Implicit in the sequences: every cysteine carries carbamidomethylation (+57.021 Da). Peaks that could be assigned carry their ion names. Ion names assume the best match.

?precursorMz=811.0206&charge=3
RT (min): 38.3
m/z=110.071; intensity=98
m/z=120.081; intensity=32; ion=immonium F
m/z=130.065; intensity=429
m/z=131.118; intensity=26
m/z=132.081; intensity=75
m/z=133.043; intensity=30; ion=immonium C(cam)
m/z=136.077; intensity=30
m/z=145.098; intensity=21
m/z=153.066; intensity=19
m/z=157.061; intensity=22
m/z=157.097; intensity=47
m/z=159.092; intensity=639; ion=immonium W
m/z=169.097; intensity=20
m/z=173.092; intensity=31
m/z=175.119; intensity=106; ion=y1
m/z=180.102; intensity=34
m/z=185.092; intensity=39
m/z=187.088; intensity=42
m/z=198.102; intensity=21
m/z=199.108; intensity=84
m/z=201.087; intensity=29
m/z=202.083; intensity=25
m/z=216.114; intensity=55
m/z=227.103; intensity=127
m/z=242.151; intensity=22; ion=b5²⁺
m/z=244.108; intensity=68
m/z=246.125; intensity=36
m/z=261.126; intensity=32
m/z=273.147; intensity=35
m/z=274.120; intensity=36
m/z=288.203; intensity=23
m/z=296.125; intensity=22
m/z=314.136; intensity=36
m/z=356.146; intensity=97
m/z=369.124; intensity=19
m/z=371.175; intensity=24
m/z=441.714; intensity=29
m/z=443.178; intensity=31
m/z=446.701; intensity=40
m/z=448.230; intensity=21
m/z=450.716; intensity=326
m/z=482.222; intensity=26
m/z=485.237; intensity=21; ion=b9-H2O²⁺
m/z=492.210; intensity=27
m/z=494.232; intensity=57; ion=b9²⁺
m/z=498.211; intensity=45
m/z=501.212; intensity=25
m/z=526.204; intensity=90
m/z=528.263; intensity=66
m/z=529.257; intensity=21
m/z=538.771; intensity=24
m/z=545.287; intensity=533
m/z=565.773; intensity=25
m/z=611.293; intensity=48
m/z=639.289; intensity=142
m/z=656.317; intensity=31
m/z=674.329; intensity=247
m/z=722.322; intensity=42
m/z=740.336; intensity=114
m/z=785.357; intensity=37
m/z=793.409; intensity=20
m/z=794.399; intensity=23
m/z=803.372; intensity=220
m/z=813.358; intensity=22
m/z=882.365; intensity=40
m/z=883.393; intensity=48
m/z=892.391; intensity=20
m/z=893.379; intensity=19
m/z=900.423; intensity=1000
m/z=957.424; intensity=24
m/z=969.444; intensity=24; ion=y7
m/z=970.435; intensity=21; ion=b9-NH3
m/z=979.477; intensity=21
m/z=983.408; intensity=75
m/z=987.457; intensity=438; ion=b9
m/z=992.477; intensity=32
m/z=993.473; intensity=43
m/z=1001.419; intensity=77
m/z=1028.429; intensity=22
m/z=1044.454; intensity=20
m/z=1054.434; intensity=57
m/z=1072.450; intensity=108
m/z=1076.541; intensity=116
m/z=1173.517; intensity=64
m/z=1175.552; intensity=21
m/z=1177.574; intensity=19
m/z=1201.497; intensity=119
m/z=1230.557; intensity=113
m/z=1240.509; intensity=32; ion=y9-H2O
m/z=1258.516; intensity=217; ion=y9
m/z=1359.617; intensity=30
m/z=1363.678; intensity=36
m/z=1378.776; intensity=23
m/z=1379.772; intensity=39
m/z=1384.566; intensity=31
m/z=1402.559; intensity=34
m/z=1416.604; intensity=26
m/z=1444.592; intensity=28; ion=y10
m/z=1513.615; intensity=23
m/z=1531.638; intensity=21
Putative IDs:
* KVASPGWTCWECDCLFMQR, more likely than not, 75%
Observed mass: 2430.040 Da

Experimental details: Source organism: Homo sapiens. EVs isolated from conditioned medium by PEG precipitation and ultracentrifugation; proteins digested on S-trap micro columns, peptides split into 5 high-pH reversed-phase fractions, analysed by LC-MS/MS on Q Exactive HF. Sample conditions: strain: primary bone marrow mesenchymal stem cells; material: extracellular vesicles from conditioned medium; treatment: 3D dynamic aggregate culture; medium: alpha-MEM with 10% EV-depleted fetal bovine serum; extract: PEG precipitation, S-trap digest, high pH reversed-phase fractionation. The protease used was trypsin. The measurements were made on Q Exactive HF.